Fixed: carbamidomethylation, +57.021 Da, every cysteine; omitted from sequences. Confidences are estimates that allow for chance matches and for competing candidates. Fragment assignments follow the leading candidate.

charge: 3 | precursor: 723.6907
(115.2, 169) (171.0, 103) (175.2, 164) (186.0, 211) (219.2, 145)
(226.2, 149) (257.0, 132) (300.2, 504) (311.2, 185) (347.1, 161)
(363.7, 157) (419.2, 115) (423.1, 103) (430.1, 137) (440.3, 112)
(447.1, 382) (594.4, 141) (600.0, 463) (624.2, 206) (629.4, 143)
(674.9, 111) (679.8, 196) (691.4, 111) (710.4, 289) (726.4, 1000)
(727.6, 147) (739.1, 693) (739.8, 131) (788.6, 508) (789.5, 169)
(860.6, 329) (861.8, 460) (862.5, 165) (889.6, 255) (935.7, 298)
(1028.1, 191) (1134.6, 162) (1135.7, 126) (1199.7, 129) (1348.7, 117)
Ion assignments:
y1 175.2
y3 347.1
y6 629.4
y7 726.4
y7^2 363.7
y8 889.6
y10 1134.6
y12 1348.7
y12^2 674.9
y13^2 710.4
y14^2 739.1
y15^2 788.6
y16^2 861.8
y17^2 935.7
y19^2 1028.1
b1 115.2
b3 300.2
b4 447.1
b5 594.4
b4-NH3 430.1
a4 419.2
y17^3 or y11^2 624.2
y7 isotope 727.6
y10 isotope 1135.7
Leading candidate: [Carbamyl]-AGQFFVGATLNMYPGPKGDR (prob. 80%)
Observed mass: 2168.050 Da

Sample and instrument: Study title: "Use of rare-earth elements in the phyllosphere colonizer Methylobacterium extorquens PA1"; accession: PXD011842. Sample origin: Methylorubrum extorquens PA1. Sample details: strain: PA1; material: bacterial cells. The sample was digested using trypsin. For these measurements the instrument was Orbitrap Fusion and fragmentation was done by HCD. Fragment m/z values are accurate only to about 0.5.